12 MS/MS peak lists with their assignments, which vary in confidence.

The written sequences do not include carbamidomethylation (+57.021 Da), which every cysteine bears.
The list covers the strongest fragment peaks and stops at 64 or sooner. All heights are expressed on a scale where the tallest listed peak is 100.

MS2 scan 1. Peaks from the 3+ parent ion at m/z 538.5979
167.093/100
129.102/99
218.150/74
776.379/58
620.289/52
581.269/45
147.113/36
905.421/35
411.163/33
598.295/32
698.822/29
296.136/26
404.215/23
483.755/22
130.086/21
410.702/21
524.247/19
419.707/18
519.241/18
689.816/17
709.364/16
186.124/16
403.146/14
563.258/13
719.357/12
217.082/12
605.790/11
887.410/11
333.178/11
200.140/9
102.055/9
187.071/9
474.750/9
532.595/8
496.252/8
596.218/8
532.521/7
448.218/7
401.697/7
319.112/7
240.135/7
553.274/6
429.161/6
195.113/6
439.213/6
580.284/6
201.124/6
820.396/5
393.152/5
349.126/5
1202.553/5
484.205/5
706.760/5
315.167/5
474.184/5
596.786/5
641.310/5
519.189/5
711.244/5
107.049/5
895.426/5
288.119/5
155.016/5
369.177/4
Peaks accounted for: -
Suggested sequence: unknown

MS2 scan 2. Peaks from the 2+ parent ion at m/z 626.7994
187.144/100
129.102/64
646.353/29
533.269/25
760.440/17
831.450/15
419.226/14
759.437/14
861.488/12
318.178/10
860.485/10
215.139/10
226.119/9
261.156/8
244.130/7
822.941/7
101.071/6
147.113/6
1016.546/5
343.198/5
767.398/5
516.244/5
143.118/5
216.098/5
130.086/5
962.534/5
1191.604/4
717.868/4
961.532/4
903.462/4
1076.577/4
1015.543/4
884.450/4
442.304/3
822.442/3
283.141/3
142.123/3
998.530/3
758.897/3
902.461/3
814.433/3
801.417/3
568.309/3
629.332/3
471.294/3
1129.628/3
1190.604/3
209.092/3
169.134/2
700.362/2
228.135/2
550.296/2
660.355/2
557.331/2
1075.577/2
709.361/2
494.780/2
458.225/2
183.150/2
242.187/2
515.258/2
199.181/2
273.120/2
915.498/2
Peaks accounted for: -
Suggested sequence: unknown

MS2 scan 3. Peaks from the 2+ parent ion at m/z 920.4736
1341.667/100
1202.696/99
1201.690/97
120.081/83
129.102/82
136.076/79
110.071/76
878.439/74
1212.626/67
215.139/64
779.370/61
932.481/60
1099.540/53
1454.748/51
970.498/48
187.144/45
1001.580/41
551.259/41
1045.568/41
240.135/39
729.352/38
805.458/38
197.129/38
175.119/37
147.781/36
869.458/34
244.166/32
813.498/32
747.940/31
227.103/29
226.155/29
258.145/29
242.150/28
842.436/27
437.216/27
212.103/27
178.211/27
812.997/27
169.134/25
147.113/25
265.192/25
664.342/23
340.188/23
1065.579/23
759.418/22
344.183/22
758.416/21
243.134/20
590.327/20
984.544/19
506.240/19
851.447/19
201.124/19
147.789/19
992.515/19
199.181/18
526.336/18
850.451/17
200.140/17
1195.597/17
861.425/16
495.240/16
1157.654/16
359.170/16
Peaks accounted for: -
Suggested sequence: no peptide assigned

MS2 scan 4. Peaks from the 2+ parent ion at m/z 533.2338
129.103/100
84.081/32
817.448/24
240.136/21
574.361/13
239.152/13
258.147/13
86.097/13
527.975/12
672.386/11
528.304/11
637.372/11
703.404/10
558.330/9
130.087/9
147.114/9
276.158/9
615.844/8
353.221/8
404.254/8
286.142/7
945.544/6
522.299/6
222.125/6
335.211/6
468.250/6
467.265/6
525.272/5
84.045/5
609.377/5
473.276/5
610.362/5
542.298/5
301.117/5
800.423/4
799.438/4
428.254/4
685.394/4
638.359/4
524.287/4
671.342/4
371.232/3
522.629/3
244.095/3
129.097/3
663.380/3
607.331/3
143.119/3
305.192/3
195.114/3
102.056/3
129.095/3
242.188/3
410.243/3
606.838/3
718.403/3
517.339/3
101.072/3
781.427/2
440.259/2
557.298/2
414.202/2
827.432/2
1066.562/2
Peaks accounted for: -
Suggested sequence: unidentified

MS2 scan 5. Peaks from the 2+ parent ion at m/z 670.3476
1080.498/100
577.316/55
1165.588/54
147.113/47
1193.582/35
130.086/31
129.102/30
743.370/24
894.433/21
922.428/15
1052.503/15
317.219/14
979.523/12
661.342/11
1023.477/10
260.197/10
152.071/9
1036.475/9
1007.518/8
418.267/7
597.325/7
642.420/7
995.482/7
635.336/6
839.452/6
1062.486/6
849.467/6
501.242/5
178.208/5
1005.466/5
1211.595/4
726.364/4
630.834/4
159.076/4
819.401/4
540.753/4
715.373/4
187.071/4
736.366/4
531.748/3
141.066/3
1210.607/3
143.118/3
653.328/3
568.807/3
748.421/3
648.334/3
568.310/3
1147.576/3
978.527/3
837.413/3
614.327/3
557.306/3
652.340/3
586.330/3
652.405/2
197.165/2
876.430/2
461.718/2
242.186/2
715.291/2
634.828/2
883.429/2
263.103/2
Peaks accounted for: -
Suggested sequence: unidentified

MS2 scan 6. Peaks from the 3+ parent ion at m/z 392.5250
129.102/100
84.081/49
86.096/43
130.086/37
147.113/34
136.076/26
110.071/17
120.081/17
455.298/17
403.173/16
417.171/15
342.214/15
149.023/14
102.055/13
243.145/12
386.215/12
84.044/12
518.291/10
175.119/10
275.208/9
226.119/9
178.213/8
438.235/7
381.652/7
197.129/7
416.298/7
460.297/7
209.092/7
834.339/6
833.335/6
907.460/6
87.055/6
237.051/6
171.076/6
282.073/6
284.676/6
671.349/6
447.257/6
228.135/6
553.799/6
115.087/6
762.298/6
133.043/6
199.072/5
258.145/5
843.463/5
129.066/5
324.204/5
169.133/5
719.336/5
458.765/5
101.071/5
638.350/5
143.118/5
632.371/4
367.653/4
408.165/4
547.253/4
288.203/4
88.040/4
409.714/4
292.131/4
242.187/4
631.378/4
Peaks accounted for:
147.113  y1+
403.173  y6++
258.145  b2+
408.165  b6++
129.102  y1-H2O+
130.086  y1-NH3+
242.187  y2-H2O+
84.044  E-H2O immonium
84.081  K-NH3 immonium
86.096  L/I immonium
87.055  N immonium
102.055  E immonium
136.076  Y immonium
Suggested sequence: KEISY[Phospho]NTIK [leaning, 75%]; else KEIS[Phospho]YNTIK [doubtful, 15%]; else KEISYNT[Phospho]IK [doubtful, 5%]
The peaks do not settle the modification site.

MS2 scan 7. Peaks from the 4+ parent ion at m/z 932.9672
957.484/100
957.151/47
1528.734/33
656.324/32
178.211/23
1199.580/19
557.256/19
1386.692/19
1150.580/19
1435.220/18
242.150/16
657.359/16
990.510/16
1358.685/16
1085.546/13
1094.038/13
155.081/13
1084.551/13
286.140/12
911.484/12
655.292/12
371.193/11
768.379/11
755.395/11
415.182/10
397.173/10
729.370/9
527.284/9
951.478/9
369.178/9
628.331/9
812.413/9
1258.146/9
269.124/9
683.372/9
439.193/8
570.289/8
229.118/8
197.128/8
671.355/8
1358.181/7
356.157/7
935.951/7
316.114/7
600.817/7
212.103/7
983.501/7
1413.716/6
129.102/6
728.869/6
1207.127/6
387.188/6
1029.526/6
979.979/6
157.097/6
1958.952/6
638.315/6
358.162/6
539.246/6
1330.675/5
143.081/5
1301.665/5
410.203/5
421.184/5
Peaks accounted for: -
Suggested sequence: no peptide assigned

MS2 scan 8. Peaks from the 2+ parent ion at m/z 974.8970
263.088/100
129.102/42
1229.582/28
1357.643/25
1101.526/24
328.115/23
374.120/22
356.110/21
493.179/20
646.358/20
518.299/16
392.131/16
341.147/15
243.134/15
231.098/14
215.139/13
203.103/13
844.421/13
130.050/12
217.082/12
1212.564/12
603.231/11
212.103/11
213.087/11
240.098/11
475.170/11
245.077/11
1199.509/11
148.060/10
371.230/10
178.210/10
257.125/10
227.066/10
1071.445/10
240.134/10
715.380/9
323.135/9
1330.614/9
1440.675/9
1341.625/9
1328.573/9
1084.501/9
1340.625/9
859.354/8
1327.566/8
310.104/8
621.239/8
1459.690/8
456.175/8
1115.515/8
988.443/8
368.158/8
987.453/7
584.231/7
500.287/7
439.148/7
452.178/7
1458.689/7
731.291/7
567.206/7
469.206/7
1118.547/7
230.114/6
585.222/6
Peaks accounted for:
148.060  y1+
263.088  y2+
392.131  y3+
493.179  y4+
621.239  y5+
243.134  b2+
371.230  b3+
518.299  b4+
646.358  b5+
1071.445  b8+
1199.509  b9+
1327.566  b10+
130.050  y1-H2O+
245.077  y2-H2O+
374.120  y3-H2O+
475.170  y4-H2O+
603.231  y5-H2O+
731.291  y6-H2O+
500.287  b4-H2O+
715.380  b6-H3PO4+
844.421  b7-H3PO4+
1101.526  b9-H3PO4+
1229.582  b10-H3PO4+
1357.643  b11-H3PO4+
1458.689  b12-H3PO4+
215.139  a2+
203.103  int(TE-CO)
212.103  int(QT-H2O)
213.087  int(TE-H2O)
230.114  int(QT)
231.098  int(TE)
257.125  int(QQ)
1328.573  b10+ isotope
1459.690  b12-H3PO4+ isotope
Suggested sequence: IEKFQS[Phospho]EEQQQTEDE picked at isotope +1 [confident, 99%]
Modifications: phosphorylation on S6; Molecular formula: C77H119N20O37P

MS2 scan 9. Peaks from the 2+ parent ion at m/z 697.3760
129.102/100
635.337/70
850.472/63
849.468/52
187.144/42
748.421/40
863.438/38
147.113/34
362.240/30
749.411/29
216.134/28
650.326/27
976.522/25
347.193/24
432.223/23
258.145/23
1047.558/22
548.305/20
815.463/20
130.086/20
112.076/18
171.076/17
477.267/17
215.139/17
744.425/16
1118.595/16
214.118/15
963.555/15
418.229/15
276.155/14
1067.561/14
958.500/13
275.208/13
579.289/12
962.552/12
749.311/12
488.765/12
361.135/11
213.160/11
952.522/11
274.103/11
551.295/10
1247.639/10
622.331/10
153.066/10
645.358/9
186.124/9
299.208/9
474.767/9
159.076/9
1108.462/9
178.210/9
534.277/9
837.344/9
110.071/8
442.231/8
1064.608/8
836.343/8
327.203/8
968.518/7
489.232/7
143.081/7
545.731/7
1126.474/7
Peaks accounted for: -
Suggested sequence: no peptide assigned

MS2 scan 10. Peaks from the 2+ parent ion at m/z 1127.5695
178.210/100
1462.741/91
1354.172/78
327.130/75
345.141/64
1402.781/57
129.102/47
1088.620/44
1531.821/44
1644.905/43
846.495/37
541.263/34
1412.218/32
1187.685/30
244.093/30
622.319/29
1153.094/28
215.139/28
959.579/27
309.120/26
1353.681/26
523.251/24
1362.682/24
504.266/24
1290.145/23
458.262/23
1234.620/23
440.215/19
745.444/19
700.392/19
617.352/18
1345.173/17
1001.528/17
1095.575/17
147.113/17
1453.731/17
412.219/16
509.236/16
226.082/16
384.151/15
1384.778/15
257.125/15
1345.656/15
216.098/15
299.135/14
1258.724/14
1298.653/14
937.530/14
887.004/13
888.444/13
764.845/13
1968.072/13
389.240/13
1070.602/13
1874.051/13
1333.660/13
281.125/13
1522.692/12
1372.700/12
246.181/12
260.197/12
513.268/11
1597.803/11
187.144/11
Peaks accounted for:
147.113  y1+
260.197  y2+
389.240  y3+
504.266  y4+
617.352  y5+
745.444  y6+
846.495  y7+
959.579  y8+
1088.620  y9+
1187.685  y10+
1258.724  y11+
1402.781  y13+
1531.821  y14+
1644.905  y15+
887.004  y16++
1874.051  y17+
937.530  y17++
129.102  y1-H2O+
1070.602  y9-H2O+
1384.778  y13-H2O+
226.082  b2-H3PO4+
384.151  b4-H3PO4+
216.098  int(GSA)
345.141  int(EGSA)
458.262  int(TKLD)
Suggested sequence: [Acetyl]-S[Phospho]NGTKLEGSAVEITKLDEIK [leaning, 80%]; else [Acetyl]-SNGT[Phospho]KLEGSAVEITKLDEIK [doubtful, 20%]
The peaks do not settle the modification site.

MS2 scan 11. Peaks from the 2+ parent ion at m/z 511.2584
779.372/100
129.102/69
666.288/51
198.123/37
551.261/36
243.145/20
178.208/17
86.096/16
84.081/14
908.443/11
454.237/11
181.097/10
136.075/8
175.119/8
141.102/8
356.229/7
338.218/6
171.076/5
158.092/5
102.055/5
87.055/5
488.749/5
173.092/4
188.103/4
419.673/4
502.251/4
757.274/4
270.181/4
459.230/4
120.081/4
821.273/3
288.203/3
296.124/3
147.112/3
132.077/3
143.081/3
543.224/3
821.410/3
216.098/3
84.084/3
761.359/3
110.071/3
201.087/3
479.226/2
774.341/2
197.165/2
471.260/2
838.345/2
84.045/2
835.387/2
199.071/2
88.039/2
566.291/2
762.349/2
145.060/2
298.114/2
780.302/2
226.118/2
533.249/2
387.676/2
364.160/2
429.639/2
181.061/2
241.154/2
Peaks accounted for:
147.112  y1+
666.288  y4+
779.372  y5+
454.237  y6++
243.145  b2+
356.229  b3+
129.102  y1-H2O+
762.349  y5-NH3+
226.118  b2-NH3+
338.218  b3-H2O+
87.055  a1+
502.251  parent-H2O++
84.081  K-NH3 immonium
86.096  L/I immonium
136.075  Y immonium
Suggested sequence: NKIYIY[Phospho]K [leaning, 70%]; else NKIY[Phospho]IYK [doubtful, 25%]
The peaks do not settle the modification site.

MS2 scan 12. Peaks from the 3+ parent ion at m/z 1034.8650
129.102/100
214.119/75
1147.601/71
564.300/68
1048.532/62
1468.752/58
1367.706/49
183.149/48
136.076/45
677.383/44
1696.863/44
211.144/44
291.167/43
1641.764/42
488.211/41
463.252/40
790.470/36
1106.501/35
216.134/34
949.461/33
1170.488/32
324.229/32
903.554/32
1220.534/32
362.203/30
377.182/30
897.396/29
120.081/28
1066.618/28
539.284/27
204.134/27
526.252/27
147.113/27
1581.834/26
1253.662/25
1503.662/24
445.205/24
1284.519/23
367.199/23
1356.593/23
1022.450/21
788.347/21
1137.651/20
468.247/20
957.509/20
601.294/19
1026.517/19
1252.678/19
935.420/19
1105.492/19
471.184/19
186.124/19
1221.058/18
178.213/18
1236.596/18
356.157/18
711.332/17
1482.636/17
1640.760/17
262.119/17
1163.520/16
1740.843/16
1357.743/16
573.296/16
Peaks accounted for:
147.113  y1+
204.134  y2+
291.167  y3+
362.203  y4+
463.252  y5+
564.300  y6+
677.383  y7+
790.470  y8+
903.554  y9+
1066.618  y10+
1137.651  y11+
1252.678  y12+
1367.706  y13+
1468.752  y14+
1581.834  y15+
1696.863  y16+
129.102  y1-H2O+
186.124  y2-H2O+
445.205  int(NSKD)
136.076  Y immonium
1253.662  y12+ isotope
Suggested sequence: [Acetyl]-QEEILT[Phospho]IKNSKDLTDDAYLLLTTASGK [leaning, 65%]; else [Acetyl]-QEEILTIKNS[Phospho]KDLTDDAYLLLTTASGK [doubtful, 25%]; else QEEILT[Phospho]IKNSK[Acetyl]DLTDDAYLLLTTASGK [doubtful, 5%]
The peaks do not settle the modification site.

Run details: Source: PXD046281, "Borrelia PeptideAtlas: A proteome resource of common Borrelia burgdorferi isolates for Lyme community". This sample is of Borreliella burgdorferi origin.